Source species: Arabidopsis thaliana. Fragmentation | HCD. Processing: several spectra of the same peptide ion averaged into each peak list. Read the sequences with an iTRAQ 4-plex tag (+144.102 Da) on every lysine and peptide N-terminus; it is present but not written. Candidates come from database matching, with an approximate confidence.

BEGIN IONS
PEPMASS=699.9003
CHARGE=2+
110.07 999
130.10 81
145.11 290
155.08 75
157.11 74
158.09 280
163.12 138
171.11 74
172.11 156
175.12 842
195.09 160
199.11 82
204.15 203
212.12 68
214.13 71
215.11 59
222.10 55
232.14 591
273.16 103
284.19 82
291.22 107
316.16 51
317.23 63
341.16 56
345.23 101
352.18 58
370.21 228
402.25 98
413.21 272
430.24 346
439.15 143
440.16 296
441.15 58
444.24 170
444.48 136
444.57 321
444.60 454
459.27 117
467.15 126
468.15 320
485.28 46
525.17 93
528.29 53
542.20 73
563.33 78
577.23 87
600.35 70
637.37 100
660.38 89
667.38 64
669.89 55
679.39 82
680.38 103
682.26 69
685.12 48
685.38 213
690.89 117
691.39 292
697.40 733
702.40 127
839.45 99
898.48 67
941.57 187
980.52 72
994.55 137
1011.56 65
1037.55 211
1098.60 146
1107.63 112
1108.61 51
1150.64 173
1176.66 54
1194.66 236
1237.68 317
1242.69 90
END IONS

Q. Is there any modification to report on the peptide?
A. Nope.

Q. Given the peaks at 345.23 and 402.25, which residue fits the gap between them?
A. They sit 57.02 apart, and that matches glycine (G) (residue mass 57.02).

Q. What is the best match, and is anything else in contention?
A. SLGGSRPGLPTGR (0.99)

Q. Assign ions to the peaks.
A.
145.11	tag ion
155.08	internal PG
157.11	y1-18
158.09	y1-17
171.11	internal LG
175.12	y1
199.11	internal PT
204.15	a1
214.13	y2-18
215.11	y2-17
232.14	b1
316.16	y3-17
317.23	a2
345.23	b2
402.25	b3
413.21	y4-17
430.24	y4
459.27	b4
485.28	b9^2
528.29	b5-18
600.35	y6
679.39	y7-18
680.38	y7-17
685.38	b6-17
690.89	precursor-18^2
691.39	precursor-17^2
697.40	y7
702.40	b6
839.45	b8-17
980.52	y10-17
1037.55	y11-17
1150.64	b11-17

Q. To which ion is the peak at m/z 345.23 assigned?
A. The peak at m/z 345.23 is the ion b2, which here means the first 2 residues (SL), charge 1+.